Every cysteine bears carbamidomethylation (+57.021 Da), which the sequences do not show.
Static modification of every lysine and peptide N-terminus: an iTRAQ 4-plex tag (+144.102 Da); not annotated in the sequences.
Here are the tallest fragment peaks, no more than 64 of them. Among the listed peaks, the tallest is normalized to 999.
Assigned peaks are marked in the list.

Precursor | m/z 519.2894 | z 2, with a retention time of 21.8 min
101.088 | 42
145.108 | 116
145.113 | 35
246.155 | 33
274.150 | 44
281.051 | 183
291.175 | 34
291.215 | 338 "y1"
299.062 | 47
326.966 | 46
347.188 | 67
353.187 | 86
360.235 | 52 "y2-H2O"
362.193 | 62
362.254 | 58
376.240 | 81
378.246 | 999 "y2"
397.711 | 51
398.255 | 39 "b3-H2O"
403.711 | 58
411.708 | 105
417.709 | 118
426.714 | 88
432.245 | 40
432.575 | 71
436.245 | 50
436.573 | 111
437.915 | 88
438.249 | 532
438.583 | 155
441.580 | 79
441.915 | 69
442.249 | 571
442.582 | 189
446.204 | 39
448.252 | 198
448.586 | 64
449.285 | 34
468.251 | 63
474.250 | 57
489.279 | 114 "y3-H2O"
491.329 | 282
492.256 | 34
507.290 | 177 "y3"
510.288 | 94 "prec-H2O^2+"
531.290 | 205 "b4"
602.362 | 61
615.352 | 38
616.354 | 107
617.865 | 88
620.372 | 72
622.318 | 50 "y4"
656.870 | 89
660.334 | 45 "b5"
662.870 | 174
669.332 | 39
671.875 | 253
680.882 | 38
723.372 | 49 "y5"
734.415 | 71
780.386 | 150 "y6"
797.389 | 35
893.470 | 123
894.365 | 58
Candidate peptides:
- LGTDESK [99%]
PTMs: only the fixed ones | Chemical formula: C38[13C]6H76N10[15N]2O16 | Precursor error: -0.2 ppm | Cleavages seen: 6 of 6 | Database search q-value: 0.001 | Protein: Annexin A11 (ANXA11, P50995) | Position in protein: 372-378 | Organism: Homo sapiens | Measured neutral mass: 1036.564 Da | Order not fixed by the main ion series: none

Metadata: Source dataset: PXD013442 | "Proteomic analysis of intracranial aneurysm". The sample comes from Homo sapiens. Conditions of this sample: material: brain vessel tissue; groups in itraq mix: control and three intracranial aneurysm subgroups (pooled). Digestion: trypsin. Data were collected with HCD fragmentation on LTQ Orbitrap.